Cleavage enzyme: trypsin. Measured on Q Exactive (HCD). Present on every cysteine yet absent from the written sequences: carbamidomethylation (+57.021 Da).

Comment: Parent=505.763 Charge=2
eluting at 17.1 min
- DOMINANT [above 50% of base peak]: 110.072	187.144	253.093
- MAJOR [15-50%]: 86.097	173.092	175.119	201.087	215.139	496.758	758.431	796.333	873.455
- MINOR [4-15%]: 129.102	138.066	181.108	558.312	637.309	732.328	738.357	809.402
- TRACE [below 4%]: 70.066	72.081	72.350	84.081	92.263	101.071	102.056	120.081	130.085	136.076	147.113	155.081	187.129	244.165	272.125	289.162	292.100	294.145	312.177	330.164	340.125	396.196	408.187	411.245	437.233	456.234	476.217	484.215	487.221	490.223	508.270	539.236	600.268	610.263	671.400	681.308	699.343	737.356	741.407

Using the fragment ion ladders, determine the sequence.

With m/z 505.763 and charge 2+, the precursor has a neutral mass of 1009.511 Da.

From a start of water plus a proton (19.018), the y ions read from the C-terminal end:
y1 175.119: +156.101 = R
y2 312.177: +137.058 = H
y3 411.245: +99.068 = V
y4 558.312: +147.067 = F
y5 671.400: +113.088 = L/I
y6 758.431: +87.031 = S
y7 873.455: +115.024 = D
Spacing between the final y ion and MH+: 137.06 = H

Starting from a proton (1.007), the b series reads from the N-terminus:
b2 253.093: +252.086 = tentatively D + H, order unknown
b3 340.125: +87.032 = S
b 699.343: +359.218 = a gap that this step does not resolve
Delta mass, final b ion to full peptide (MH+ minus water): 293.17 = tentatively H + R, order unknown

The peptide comes out as HDSLFVHR, calculated mass 1009.509 Da. Note that the steps do not separate L from I.

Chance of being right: 99%
Ion assignments:
  110.07 imm. H
  253.09 b2
  873.46 y7
  175.12 y1
  758.43 y6
  496.76 p-H2O²⁺
  86.10 imm. L/I
  558.31 y4
  120.08 imm. F
  671.40 y5
  411.25 y3
  312.18 y2
  699.34 b6
  340.13 b3
  72.08 imm. V
  437.23 y7²⁺
  741.41 y6-NH3